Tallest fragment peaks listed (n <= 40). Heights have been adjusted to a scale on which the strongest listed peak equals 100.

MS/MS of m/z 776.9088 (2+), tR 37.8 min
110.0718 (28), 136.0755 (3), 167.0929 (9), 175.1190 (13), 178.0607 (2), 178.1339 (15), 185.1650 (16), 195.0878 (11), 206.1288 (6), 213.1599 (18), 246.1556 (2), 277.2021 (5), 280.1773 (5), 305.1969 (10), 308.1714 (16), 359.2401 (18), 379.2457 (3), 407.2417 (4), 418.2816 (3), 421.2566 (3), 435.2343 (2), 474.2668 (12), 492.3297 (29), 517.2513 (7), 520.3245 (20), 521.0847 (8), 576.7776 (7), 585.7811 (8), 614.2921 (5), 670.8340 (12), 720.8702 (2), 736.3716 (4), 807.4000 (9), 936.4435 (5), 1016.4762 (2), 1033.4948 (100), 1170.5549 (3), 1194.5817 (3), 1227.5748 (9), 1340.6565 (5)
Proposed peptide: LVLGHPEAFDDIAR (confident, 99%)
Modified residues: none; Elemental formula: C70H109N19O21; Mass error: -1.0 ppm; Explained intensity: 84%; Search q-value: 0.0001; From protein: Succinate dehydrogenase cytochrome b558 subunit (sdhC, Q1DDE1); Position in protein: 130-143; Taxon: Myxococcus xanthus
Peak labels: imm(H) (110.0718), internal-GH-CO (167.0929), y1 (175.1190), a2 (185.1650), internal-GH (195.0878), b2 (213.1599), y2 (246.1556), internal-LGH (308.1714), y3 (359.2401), internal-VLGH (407.2417), y4 (474.2668), a5 (492.3297), y9 2+ (517.2513), b5 (520.3245), y10-H2O 2+ (576.7776), y10 2+ (585.7811), y11 2+ (614.2921), y12 2+ (670.8340), y7 (807.4000), y8 (936.4435), y9-NH3 (1016.4762), y9 (1033.4948), y10 (1170.5549), b11 (1194.5817), y11 (1227.5748), y12 (1340.6565)

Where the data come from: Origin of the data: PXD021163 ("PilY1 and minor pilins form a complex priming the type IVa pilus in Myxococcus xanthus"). Material from Myxococcus xanthus DK 1622 was analysed. Recorded for this sample: strain: DK1622 derivative. Proteolytic enzyme: trypsin. MS instrument: Q Exactive.